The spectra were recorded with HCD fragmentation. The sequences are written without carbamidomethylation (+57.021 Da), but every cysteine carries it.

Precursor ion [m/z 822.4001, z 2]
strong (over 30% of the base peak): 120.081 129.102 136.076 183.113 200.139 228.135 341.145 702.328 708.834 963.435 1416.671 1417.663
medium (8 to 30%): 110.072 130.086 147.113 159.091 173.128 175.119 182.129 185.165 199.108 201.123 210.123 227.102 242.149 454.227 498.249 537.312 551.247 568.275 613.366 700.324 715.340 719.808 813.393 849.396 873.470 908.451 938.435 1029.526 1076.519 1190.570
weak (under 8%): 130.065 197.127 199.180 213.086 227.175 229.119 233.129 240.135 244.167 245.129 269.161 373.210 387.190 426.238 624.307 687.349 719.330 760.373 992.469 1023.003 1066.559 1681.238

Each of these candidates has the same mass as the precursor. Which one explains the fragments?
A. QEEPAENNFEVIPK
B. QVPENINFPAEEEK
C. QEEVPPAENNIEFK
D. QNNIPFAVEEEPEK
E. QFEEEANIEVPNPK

Answer B: QVPENINFPAEEEK.

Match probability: 99%
What each peak is:
y12++	708.834
a2+	200.139
y12+ isotope	1417.663
y12+	1416.671
y6+	702.328
y1-H2O+	129.102
y8+	963.435
internal PEN	341.145
imm. F	120.081
b2+	228.135
y10+	1190.570
internal PE	227.102
precursor-H2O++	813.393
y1+	147.113
y12-NH3++	700.324
y7+	849.396
b2-H2O+	210.123
b4+	454.227
b5+	568.275
internal PENINF	715.340
internal PE-CO	199.108
y9+	1076.519
y1-NH3+	130.086
b5-NH3+	551.247
y3-H2O+	387.190
internal VP	197.127
internal FP	245.129